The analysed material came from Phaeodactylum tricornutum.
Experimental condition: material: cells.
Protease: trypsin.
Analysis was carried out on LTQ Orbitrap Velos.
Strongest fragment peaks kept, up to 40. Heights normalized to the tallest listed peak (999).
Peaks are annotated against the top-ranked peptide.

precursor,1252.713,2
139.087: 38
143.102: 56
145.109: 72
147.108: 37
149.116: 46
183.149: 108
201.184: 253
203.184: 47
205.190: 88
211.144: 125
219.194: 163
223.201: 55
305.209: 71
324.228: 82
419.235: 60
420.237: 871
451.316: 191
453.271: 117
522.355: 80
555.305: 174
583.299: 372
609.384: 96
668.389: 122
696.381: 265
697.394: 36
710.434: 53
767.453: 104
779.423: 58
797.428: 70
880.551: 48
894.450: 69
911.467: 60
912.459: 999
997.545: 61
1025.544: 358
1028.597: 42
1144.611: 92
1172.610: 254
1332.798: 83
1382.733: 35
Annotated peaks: 451.32 -> y1, 522.36 -> y2, 609.38 -> y3, 710.43 -> y4, 767.45 -> y5, 1332.80 -> y10, 420.24 -> b1, 583.30 -> b2, 696.38 -> b3, 797.43 -> b4, 912.46 -> b5, 1025.54 -> b6, 1172.61 -> b7, 1382.73 -> b9, 779.42 -> b4-H2O, 894.45 -> b5-H2O, 555.31 -> a2, 668.39 -> a3, 997.55 -> a6, 1144.61 -> a7, 183.15 -> internal PI-CO, 211.14 -> internal PI, 324.23 -> internal PIL, 453.27 -> internal PILE, 305.21 -> tag ion
Peptide call: [iTRAQ8plex]-DYLTDLFPILELGTSAK[iTRAQ8plex] [0.99]
Mods: an iTRAQ 8-plex tag on the N-terminus and an iTRAQ 8-plex tag on K17
Explained intensity: 82%
Backbone bonds with an ion: 13 of 16
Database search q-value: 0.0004
Organism: Phaeodactylum tricornutum
Residues whose order the peaks leave open: P8-I9, L10-L12